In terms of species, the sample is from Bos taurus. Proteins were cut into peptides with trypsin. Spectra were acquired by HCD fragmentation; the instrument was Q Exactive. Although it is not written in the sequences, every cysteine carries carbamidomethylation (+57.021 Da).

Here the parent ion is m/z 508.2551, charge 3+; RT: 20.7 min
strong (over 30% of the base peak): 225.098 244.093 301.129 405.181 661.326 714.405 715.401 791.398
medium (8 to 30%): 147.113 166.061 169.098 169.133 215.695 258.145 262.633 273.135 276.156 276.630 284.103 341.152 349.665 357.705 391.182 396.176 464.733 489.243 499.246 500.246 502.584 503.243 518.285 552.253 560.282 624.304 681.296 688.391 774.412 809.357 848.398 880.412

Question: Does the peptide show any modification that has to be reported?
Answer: No.

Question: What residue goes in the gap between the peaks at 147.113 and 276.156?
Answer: Gap: 129.043 | Match: glutamate (E) | Residue mass: 129.043

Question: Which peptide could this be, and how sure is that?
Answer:
1. EREHEQPVLEEK (very high)

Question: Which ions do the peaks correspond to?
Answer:
147.113 y1
258.145 y2-H2O
276.156 y2
276.630 b4++
341.152 b5++
357.705 y6++
396.176 b6-H2O++
405.181 b6++
502.584 parent-NH3+++
503.243 b8++
518.285 y4
552.253 b4
624.304 b10++
681.296 b5
714.405 y6
809.357 b6

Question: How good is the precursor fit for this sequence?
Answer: Theoretical m/z 508.2547; mass error +0.7 ppm.